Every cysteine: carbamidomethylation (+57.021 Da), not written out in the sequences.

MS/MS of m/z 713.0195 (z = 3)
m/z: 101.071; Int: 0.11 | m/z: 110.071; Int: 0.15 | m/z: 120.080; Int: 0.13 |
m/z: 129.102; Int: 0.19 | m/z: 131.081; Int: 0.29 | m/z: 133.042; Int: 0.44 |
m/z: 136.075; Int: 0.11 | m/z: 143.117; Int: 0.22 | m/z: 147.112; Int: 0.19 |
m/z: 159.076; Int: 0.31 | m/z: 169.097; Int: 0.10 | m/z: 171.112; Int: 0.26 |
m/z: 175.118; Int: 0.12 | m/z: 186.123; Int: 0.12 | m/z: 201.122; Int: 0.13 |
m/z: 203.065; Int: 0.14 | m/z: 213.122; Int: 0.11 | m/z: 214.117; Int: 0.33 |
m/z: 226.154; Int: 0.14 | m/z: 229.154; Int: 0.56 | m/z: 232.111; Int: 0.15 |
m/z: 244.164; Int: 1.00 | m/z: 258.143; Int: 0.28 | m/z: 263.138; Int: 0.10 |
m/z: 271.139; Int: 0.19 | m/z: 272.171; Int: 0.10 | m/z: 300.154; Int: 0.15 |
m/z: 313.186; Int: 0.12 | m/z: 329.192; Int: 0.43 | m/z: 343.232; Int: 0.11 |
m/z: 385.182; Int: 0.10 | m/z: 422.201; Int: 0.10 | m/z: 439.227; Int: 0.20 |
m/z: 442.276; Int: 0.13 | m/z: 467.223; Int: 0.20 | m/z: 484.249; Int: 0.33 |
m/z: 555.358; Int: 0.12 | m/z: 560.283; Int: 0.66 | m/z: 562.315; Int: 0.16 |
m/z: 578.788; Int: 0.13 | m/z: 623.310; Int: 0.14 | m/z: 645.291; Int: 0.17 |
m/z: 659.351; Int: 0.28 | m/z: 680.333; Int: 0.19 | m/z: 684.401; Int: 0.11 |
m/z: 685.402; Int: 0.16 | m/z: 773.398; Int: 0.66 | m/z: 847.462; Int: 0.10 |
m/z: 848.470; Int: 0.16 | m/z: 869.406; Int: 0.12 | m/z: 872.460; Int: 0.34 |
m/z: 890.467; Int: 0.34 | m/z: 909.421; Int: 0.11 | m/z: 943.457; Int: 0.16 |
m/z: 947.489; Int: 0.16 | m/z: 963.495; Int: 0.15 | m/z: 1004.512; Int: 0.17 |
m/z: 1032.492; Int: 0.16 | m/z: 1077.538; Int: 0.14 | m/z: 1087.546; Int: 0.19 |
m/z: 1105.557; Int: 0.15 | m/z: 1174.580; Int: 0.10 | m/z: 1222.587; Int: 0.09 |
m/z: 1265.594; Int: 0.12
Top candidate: SAVVEHGPLGGTCVNVGCVPK [almost certain]
Modified residues: only the fixed ones
Chemical formula: C90H149N27O29S2
Precursor mass error: -4.2 ppm
Explained intensity: 59%
Bond coverage: 15 of 20
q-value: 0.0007
Protein match: Glutathione reductase (LOC116289952, A0A6P8HCF5)
Measured neutral mass: 2136.037 Da
Order taken from the database: S1-A2, V4-H6, P8-L9, G17-C18
Assignments: 110.071 -> imm(H), 129.102 -> y1-H2O, 131.081 -> a2, 133.042 -> imm(C(cam)), 143.117 -> internal AV-CO, 147.112 -> y1, 159.076 -> b2, 171.112 -> internal AV, 186.123 -> internal VN-CO, 214.117 -> internal VN, 226.154 -> y2-H2O, 244.164 -> y2, 258.143 -> b3, 271.139 -> internal NVG, 313.186 -> internal VNV, 343.232 -> y3, 560.283 -> y5, 623.310 -> b6, 659.351 -> y6, 680.333 -> b7, 773.398 -> y7, 872.460 -> y8, 890.467 -> b9, 947.489 -> b10, 1004.512 -> b11, 1032.492 -> y9, 1087.546 -> b12-H2O, 1105.557 -> b12, 1265.594 -> b13

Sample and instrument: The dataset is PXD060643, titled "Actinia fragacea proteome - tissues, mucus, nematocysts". Material from Actinia fragacea was analysed. Sample details: extract: SDT buffer protein extract, trypsin digest. For digestion, trypsin was used. MS/MS on Q Exactive HF, fragmentation by HCD.